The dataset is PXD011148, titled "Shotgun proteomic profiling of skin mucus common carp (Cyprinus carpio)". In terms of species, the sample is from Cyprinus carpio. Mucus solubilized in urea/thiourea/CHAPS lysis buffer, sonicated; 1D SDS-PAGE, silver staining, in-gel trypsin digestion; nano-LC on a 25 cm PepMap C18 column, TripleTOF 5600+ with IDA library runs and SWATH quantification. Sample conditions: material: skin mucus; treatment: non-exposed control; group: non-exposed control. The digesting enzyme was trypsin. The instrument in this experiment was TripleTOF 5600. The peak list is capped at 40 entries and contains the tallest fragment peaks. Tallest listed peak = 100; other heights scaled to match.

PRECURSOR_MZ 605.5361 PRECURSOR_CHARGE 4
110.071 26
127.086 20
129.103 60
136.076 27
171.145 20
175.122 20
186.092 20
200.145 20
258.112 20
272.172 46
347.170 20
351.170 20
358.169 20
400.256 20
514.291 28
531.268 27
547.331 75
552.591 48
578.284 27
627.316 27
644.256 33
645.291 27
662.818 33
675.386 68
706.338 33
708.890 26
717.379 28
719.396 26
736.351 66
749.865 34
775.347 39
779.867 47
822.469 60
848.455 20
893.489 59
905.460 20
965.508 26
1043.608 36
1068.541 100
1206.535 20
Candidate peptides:
1. QKFEEMQSSAGQYGEDLRSTK (confidence 90%)
PTMs: none; Molecular formula: C101H159N29O38S; Monoisotopic mass: 2418.1122 Da; Precursor error: +1.3 ppm; Explained intensity: 32%; Bonds covered: 8 of 20
Marked peaks: y6 (719.396), y7 (848.455), y8 (905.460), y9 (1068.541), y11²⁺ (627.316), y12²⁺ (662.818), y13²⁺ (706.338), y14²⁺ (749.865), y1-H2O (129.103), b5-NH3 (645.291), b6-H2O (775.347), immonium Y (136.076)